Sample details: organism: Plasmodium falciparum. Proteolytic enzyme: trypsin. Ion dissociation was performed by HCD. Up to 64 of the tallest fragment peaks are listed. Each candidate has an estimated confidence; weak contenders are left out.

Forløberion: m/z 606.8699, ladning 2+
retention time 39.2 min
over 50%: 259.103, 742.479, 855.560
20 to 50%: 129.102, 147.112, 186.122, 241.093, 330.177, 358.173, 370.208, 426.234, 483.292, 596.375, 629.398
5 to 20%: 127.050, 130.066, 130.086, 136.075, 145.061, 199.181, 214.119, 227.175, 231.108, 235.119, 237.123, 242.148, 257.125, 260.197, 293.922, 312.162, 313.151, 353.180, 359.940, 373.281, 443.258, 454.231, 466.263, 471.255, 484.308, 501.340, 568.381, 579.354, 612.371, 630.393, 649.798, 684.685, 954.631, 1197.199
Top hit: GSNVLIQQLLK
Probability correct: 99%
PTMs: none; Intensity explained: 79%; Backbone bonds with an ion: 9 of 10; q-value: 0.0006; Neutral mass: 1211.725 Da; Stretches of unproven order: G1-S2
Fragment ions:
m/z 127.050: b2-H2O+
m/z 129.102: y1-H2O+
m/z 130.086: y1-NH3+
m/z 145.061: b2+
m/z 147.112: y1+
m/z 186.122: internal NV-CO
m/z 199.181: internal LI-CO
m/z 214.119: internal NV
m/z 227.175: internal LI
m/z 231.108: a3+
m/z 241.093: b3-H2O+
m/z 242.148: internal IQ
m/z 257.125: internal QQ
m/z 259.103: b3+
m/z 260.197: y2+
m/z 330.177: a4+
m/z 358.173: b4+
m/z 370.208: internal IQQ
m/z 373.281: y3+
m/z 443.258: a5+
m/z 454.231: b5-NH3+
m/z 471.255: b5+
m/z 483.292: internal LIQQ
m/z 484.308: y4-NH3+
m/z 501.340: y4+
m/z 612.371: y5-NH3+
m/z 629.398: y5+
m/z 742.479: y6+
m/z 855.560: y7+
m/z 954.631: y8+